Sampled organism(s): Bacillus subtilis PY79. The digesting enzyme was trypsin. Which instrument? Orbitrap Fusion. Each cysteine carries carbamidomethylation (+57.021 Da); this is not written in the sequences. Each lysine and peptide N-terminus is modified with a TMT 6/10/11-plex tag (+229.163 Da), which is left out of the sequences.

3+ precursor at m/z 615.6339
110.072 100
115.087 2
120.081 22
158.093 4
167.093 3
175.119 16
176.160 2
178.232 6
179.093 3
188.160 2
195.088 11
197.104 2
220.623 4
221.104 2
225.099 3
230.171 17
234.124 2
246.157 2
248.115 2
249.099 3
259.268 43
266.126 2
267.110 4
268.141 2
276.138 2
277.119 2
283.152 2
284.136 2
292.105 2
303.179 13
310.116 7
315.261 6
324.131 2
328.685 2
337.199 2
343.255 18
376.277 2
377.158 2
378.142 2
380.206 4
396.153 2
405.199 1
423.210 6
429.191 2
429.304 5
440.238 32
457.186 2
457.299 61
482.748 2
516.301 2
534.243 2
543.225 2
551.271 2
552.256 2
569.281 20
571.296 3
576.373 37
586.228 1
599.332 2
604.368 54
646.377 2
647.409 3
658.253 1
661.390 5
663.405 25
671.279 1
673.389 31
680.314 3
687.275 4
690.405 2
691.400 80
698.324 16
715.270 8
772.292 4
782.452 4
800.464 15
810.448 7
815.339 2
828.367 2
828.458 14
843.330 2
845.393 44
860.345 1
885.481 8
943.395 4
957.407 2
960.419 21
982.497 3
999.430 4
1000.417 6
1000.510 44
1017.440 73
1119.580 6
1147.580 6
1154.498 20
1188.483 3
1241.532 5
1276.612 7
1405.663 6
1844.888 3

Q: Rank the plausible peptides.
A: LNFSHGDFEEHGAR
Estimated confidence: 0.99

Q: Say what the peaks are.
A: 110.072 -> immonium H | 120.081 -> immonium F | 158.093 -> y(1)-NH3 | 167.093 -> int HG-CO | 175.119 -> y(1) | 195.088 -> int HG | 197.104 -> int SH-CO | 220.623 -> y(4)^2 | 225.099 -> int SH | 230.171 -> tag ion | 246.157 -> y(2) | 249.099 -> int EH-H2O | 266.126 -> int HGA | 267.110 -> int EH | 276.138 -> y(5)-H2O^2 | 277.119 -> int FE | 303.179 -> y(3) | 310.116 -> int HGD | 315.261 -> a(1) | 324.131 -> int EHG | 343.255 -> b(1) | 378.142 -> int EEH-H2O | 396.153 -> int EEH | 423.210 -> y(4)-NH3 | 429.191 -> int FSHG | 429.304 -> a(2) | 440.238 -> y(4) | 457.186 -> int HGDF | 457.299 -> b(2) | 543.225 -> int FEEH | 551.271 -> y(5)-H2O | 552.256 -> y(5)-NH3 | 569.281 -> y(5) | 576.373 -> a(3) | 604.368 -> b(3) | 663.405 -> a(4) | 673.389 -> b(4)-H2O | 680.314 -> y(6)-H2O | 691.400 -> b(4) | 698.324 -> y(6) | 800.464 -> a(5) | 810.448 -> b(5)-H2O | 828.367 -> y(7)-NH3 | 828.458 -> b(5) | 845.393 -> y(7) | 885.481 -> b(6) | 943.395 -> y(8)-NH3 | 960.419 -> y(8) | 982.497 -> b(7)-H2O | 999.430 -> y(9)-H2O | 1000.417 -> y(9)-NH3 | 1000.510 -> b(7) | 1017.440 -> y(9) | 1119.580 -> a(8) | 1147.580 -> b(8) | 1154.498 -> y(10) | 1241.532 -> y(11) | 1276.612 -> b(9) | 1405.663 -> b(10) | 1844.888 -> p

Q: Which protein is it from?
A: Pyruvate kinase (pyk, P80885), residues 33 to 46.

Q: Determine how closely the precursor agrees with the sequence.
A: Using the theoretical m/z of 615.6341, one obtains an error of -0.3 ppm.